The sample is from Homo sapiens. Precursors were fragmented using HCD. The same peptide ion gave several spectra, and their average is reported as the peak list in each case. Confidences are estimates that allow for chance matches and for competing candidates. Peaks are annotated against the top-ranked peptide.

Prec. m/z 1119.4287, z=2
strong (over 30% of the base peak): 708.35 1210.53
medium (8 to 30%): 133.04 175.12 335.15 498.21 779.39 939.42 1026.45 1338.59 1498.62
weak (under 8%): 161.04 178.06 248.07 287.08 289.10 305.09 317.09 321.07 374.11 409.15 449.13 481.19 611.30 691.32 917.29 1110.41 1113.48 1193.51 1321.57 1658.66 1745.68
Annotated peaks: imm(C(cam)) at 133.04; y1+ at 175.12; int. SC[Carbamidomethyl] at 248.07; int. SC[Carbamidomethyl]G-H2O at 287.08; int. C[Carbamidomethyl]Q at 289.10; int. SC[Carbamidomethyl]G at 305.09; int. C[Carbamidomethyl]C[Carbamidomethyl] at 321.07; y2+ at 335.15; int. C[Carbamidomethyl]C[Carbamidomethyl]Q at 449.13; y3-NH3+ at 481.19; y3+ at 498.21; y4+ at 611.30; y5-NH3+ at 691.32; y5+ at 708.35; y6+ at 779.39; y7+ at 939.42; y8+ at 1026.45; precursor-H2O++ at 1110.41; y9+ at 1113.48; y10-NH3+ at 1193.51; y10+ at 1210.53; y11-NH3+ at 1321.57; y11+ at 1338.59; y12+ at 1498.62; y13+ at 1658.66; y14+ at 1745.68
Matches:
#1 TSC[Carbamidomethyl]GSSC[Carbamidomethyl]C[Carbamidomethyl]QPSSC[Carbamidomethyl]APIYC[Carbamidomethyl]R (confidence 0.99)
Molecular formula: C85H136N28O33S5 | Calculated mass: 2236.8428 Da | Explained intensity: 95% | From protein: Keratin-associated protein 9-7 (KRTAP9-7, A8MTY7) | Organism: Homo sapiens | Order not fixed by the main ion series: T1-S5